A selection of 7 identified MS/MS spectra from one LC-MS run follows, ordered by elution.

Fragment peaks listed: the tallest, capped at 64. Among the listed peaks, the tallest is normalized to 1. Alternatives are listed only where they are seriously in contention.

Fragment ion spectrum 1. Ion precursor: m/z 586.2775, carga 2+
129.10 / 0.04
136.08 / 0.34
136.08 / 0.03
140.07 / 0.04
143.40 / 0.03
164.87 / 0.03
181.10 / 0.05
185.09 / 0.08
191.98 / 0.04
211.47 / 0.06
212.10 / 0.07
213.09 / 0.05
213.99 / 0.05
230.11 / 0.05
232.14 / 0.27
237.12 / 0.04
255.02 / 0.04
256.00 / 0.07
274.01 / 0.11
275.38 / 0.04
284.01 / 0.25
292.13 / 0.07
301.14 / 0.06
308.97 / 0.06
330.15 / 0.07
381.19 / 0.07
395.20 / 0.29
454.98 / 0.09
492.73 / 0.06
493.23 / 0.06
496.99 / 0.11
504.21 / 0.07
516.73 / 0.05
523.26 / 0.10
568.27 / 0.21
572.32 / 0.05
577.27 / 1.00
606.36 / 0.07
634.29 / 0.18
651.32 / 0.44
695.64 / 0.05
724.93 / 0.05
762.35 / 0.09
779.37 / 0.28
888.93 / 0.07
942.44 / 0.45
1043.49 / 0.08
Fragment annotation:
* 232.14 = y2
* 395.20 = y3
* 523.26 = y4
* 651.32 = y5
* 779.37 = y6
* 942.44 = y7
* 1043.49 = y8
* 230.11 = b2
* 634.29 = y5-NH3
* 762.35 = y6-NH3
* 212.10 = b2-H2O
* 213.09 = b2-NH3
* 504.21 = b4-NH3
* 577.27 = parent-H2O++
* 292.13 = int. YQ
* 136.08 = imm Y
Best match: QTYQQQYGR
ID confidence: 99%
Formula: C50H74N16O17
Monoisotopic mass: 1170.5418 Da
Backbone bonds with an ion: 7 of 8
Order not fixed by the main ion series: G8-R9

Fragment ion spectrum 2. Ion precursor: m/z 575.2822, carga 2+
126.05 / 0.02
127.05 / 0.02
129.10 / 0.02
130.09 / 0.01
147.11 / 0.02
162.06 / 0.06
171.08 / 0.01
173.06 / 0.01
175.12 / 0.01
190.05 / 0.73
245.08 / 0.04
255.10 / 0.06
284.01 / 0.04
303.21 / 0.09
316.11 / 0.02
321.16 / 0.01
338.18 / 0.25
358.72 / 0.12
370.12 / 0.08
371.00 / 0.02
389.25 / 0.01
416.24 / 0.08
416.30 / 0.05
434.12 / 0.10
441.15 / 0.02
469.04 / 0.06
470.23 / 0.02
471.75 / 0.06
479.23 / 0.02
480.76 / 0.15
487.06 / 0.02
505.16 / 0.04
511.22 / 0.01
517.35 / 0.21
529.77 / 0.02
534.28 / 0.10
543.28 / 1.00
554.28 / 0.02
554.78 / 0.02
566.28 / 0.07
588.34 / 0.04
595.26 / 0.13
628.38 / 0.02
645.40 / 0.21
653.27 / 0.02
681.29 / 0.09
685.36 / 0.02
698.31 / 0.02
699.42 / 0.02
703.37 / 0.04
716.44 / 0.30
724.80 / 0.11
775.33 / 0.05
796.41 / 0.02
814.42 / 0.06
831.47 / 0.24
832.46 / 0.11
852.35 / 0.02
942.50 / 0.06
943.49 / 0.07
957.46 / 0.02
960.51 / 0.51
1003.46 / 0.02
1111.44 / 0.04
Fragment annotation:
* 147.11 = y1
* 303.21 = y2
* 416.30 = y3
* 517.35 = y4
* 645.40 = y5
* 716.44 = y6
* 358.72 = y6++
* 831.47 = y7
* 416.24 = y7++
* 960.51 = y8
* 480.76 = y8++
* 190.05 = b1
* 434.12 = b3
* 505.16 = b4
* 129.10 = y1-H2O
* 130.09 = y1-NH3
* 628.38 = y5-NH3
* 699.42 = y6-NH3
* 942.50 = y8-H2O
* 943.49 = y8-NH3
* 471.75 = y8-H2O++
* 255.10 = b2-CH4SO
* 370.12 = b3-CH4SO
* 162.06 = a1
* 543.28 = parent-CH4SO++
* 566.28 = parent-H2O++
* 245.08 = int. ED
* 316.11 = int. EDA
Best match: (+42.01)-M(+15.99)EDAQTLRK
ID confidence: 99%
Formula: C46H80N14O18S
Monoisotopic mass: 1148.5496 Da
Backbone bonds with an ion: 8 of 8
Order not fixed by the main ion series: none

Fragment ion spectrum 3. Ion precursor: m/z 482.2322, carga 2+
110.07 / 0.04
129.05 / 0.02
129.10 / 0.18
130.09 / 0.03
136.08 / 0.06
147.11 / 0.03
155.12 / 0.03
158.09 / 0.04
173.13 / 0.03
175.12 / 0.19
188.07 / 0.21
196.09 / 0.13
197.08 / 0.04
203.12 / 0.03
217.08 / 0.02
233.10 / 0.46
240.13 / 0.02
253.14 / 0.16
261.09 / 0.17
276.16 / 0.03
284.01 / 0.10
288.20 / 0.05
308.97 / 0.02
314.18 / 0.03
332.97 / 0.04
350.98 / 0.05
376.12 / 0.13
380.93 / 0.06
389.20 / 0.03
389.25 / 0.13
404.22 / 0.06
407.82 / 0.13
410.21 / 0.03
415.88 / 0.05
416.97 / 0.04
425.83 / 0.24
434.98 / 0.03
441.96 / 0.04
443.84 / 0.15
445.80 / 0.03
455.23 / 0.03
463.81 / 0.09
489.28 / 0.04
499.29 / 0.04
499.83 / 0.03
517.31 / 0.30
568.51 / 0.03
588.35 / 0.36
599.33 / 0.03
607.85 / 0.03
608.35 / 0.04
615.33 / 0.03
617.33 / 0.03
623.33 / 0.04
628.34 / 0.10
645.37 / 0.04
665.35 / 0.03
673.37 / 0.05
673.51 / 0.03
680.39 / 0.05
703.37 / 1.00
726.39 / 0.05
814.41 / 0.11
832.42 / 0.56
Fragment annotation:
* 175.12 = y1
* 288.20 = y2
* 389.25 = y3
* 517.31 = y4
* 588.35 = y5
* 703.37 = y6
* 832.42 = y7
* 261.09 = b2
* 376.12 = b3
* 158.09 = y1-NH3
* 499.29 = y4-H2O
* 814.41 = y7-H2O
* 233.10 = a2
Best match: MEDAQTLR
ID confidence: 99%
Formula: C38H66N12O15S
Monoisotopic mass: 962.4491 Da
Backbone bonds with an ion: 7 of 7
Order not fixed by the main ion series: none

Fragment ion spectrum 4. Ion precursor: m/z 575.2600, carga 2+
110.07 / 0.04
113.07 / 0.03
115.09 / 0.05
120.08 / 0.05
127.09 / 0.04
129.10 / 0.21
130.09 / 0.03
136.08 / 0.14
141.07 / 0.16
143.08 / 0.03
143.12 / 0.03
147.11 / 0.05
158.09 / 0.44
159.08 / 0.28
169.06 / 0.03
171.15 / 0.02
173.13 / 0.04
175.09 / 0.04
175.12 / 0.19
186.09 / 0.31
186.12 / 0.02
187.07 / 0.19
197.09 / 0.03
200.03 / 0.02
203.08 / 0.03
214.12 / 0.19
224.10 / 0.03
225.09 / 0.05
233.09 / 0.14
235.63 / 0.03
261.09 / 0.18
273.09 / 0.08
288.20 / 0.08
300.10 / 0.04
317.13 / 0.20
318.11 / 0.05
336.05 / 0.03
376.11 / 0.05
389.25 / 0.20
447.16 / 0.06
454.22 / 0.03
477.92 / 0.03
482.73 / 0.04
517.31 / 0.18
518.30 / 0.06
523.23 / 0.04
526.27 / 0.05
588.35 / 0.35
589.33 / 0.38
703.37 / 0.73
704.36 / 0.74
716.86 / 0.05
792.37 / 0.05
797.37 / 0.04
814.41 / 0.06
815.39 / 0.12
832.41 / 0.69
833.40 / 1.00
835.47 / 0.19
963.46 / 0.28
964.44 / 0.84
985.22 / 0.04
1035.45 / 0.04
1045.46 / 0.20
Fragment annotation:
* 175.12 = y1
* 288.20 = y2
* 389.25 = y3
* 517.31 = y4
* 588.35 = y5
* 703.37 = y6
* 832.41 = y7
* 963.46 = y8
* 187.07 = b2
* 318.11 = b3
* 447.16 = b4
* 158.09 = y1-NH3
* 814.41 = y7-H2O
* 815.39 = y7-NH3
* 169.06 = b2-H2O
* 300.10 = b3-H2O
* 159.08 = a2
Best match: N(+0.98)AMEDAQTLR
ID confidence: 85%
Formula: C45H76N14O19S
Monoisotopic mass: 1148.5132 Da
Backbone bonds with an ion: 8 of 9
Order not fixed by the main ion series: N1-A2

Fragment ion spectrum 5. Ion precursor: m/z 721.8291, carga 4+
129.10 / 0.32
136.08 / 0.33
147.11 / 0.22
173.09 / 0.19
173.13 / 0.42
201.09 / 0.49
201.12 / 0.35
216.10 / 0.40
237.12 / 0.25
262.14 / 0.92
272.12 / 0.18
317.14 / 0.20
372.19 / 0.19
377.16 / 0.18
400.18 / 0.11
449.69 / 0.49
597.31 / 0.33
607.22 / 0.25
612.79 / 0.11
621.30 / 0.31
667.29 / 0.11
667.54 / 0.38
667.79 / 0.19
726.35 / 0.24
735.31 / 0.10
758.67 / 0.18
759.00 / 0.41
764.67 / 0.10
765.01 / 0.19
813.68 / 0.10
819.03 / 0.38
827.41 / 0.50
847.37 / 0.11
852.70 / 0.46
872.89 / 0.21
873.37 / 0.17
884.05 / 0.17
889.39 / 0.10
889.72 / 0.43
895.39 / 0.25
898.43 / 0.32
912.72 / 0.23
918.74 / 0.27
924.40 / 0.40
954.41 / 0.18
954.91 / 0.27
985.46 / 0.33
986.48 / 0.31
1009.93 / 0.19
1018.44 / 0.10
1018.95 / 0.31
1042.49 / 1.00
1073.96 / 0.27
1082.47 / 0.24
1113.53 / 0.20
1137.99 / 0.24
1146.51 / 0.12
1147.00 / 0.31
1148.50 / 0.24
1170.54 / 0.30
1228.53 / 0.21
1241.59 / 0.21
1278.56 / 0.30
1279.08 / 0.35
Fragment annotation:
* 872.89 = y15++
* 954.41 = y16++
* 1018.44 = y17++
* 1082.47 = y18++
* 1146.51 = y19++
* 764.67 = y19+++
* 819.03 = y20+++
* 1278.56 = y21++
* 852.70 = y21+++
* 895.39 = y22+++
* 924.40 = y23+++
* 201.12 = b2
* 1009.93 = y17-NH3++
* 1073.96 = y18-NH3++
* 1137.99 = y19-NH3++
* 173.13 = a2
* 317.14 = int. SQT
* 136.08 = imm Y
* 765.01 = y19+++ isotope
* 954.91 = y16++ isotope
Best match: ISQTYQQQYGRSLEDDIRSDTSFM(+15.99)
ID confidence: 90%
Formula: C121H186N34O46S
Monoisotopic mass: 2883.2981 Da
Backbone bonds with an ion: 9 of 23
Order not fixed by the main ion series: G10-M24

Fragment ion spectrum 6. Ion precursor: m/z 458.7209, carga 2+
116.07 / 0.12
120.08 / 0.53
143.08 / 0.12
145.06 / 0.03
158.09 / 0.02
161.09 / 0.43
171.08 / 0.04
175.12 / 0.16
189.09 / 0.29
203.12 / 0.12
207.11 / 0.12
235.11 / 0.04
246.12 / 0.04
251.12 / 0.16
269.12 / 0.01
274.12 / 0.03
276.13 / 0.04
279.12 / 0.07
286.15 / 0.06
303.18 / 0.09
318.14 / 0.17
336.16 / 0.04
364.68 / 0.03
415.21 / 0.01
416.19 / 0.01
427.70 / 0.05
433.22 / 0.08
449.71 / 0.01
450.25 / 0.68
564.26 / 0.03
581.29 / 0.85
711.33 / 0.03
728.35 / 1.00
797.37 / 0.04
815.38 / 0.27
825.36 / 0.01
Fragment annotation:
* 175.12 = y1
* 303.18 = y2
* 450.25 = y3
* 581.29 = y4
* 728.35 = y5
* 364.68 = y5++
* 815.38 = y6
* 189.09 = b2
* 336.16 = b3
* 158.09 = y1-NH3
* 286.15 = y2-NH3
* 433.22 = y3-NH3
* 564.26 = y4-NH3
* 711.33 = y5-NH3
* 797.37 = y6-H2O
* 171.08 = b2-H2O
* 318.14 = b3-H2O
* 161.09 = a2
* 449.71 = parent-H2O++
* 207.11 = int. SF-CO
* 235.11 = int. SF
* 251.12 = int. FM-CO
* 276.13 = int. FQ
* 279.12 = int. FM
* 120.08 = imm F
Best match: TSFMFQR
ID confidence: 99%
Formula: C41H61N11O11S
Monoisotopic mass: 915.4273 Da
Backbone bonds with an ion: 6 of 6
Order not fixed by the main ion series: none

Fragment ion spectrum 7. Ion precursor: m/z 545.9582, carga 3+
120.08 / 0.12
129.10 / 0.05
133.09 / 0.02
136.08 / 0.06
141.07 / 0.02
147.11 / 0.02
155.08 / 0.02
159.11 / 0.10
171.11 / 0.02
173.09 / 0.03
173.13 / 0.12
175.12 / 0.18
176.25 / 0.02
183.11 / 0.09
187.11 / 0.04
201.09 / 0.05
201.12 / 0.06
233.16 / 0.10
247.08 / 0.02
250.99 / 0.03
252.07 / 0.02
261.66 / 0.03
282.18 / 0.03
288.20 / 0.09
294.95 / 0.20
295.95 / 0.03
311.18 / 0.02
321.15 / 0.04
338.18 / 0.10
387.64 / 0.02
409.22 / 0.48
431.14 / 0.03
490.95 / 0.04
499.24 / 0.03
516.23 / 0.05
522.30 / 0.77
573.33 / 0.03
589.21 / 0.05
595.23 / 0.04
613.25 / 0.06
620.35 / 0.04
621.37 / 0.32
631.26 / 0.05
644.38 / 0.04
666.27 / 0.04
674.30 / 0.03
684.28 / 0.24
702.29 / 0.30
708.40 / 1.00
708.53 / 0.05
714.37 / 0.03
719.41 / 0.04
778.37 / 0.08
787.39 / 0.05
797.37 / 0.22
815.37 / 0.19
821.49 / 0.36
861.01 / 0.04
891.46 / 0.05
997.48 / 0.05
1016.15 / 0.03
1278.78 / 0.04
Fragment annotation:
* 175.12 = y1
* 338.18 = y2
* 409.22 = y3
* 522.30 = y4
* 261.66 = y4++
* 621.37 = y5
* 311.18 = y5++
* 708.40 = y6
* 821.49 = y7
* 171.11 = b2
* 516.23 = b5
* 631.26 = b6
* 702.29 = b7
* 815.37 = b8
* 321.15 = y2-NH3
* 613.25 = b6-H2O
* 684.28 = b7-H2O
* 797.37 = b8-H2O
* 997.48 = b10-H2O
* 674.30 = a7
* 787.39 = a8
* 159.11 = int. SV-CO
* 173.13 = int. IS-CO
* 183.11 = int. IS-H2O
* 187.11 = int. SV
* 201.12 = int. IS
* 431.14 = int. DEDA
* 136.08 = imm Y
Best match: LGTDEDAIISVLAYR
ID confidence: 99%
Formula: C72H118N18O25
Monoisotopic mass: 1634.8516 Da
Backbone bonds with an ion: 11 of 14
Order not fixed by the main ion series: L1-G2, T3-E5

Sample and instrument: Species sampled: Homo sapiens. Fragmentation: HCD.